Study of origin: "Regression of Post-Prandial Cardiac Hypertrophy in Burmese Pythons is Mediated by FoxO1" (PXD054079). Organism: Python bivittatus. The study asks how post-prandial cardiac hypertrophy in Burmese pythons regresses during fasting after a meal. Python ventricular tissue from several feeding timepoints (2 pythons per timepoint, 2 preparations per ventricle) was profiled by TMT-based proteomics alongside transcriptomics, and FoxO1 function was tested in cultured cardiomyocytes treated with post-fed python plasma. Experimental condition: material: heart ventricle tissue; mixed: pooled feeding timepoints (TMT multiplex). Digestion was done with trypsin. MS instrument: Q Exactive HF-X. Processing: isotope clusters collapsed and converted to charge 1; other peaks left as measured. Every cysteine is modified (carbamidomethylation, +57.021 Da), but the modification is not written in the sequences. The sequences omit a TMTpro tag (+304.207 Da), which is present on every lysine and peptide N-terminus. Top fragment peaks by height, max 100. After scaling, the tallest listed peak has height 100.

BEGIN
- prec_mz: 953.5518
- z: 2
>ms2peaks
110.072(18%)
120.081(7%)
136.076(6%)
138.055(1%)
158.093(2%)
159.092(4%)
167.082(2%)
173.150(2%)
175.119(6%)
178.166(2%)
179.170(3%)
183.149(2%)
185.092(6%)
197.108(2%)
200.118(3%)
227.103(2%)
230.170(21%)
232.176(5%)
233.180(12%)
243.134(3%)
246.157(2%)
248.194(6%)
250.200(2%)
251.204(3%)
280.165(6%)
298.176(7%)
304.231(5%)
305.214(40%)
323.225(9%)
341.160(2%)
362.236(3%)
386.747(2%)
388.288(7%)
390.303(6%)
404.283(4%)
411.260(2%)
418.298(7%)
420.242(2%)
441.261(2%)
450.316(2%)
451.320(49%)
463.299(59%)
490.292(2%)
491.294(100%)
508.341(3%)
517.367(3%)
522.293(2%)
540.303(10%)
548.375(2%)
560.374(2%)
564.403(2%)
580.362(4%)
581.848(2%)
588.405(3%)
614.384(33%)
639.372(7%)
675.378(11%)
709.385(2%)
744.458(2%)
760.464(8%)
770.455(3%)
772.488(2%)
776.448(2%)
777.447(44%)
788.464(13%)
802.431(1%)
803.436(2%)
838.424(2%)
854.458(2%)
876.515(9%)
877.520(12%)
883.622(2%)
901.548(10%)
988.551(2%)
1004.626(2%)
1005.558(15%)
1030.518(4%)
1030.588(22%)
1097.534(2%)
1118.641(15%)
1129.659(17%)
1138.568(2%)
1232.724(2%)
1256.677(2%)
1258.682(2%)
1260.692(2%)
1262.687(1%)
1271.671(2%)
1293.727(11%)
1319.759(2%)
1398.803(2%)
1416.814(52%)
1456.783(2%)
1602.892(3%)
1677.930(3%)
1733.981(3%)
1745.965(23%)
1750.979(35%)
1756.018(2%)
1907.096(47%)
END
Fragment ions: {"451.320": "y1", "614.384": "y2", "777.447": "y3", "876.515": "y4", "1005.558": "y5", "1118.641": "y6", "491.294": "b1", "675.378": "b3", "788.464": "b4", "901.548": "b5", "1030.588": "b6", "1129.659": "b7", "770.455": "b4-H2O", "463.299": "a1", "760.464": "a4", "167.082": "int. PS-H2O", "185.092": "int. PS", "243.134": "int. LE", "280.165": "int. PSI-H2O", "298.176": "int. PSI", "411.260": "int. PSIL", "540.303": "int. PSILE", "639.372": "int. PSILEV", "136.076": "immonium Y", "159.092": "immonium W", "305.214": "cleaved tag"}
Candidates:
* WPSILEVYYK	0.99
Modified residues: only the fixed ones
Calculated mass: 1905.0897 Da
Precursor mass error: -0.4 ppm
Backbone bonds with an ion: 8 of 9
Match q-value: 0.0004
Source protein: LOW QUALITY PROTEIN: protein CEBPZOS (CEBPZOS, A0A9F5ING1)
Location: 61-70
Order not shown by the fragments: P2-S3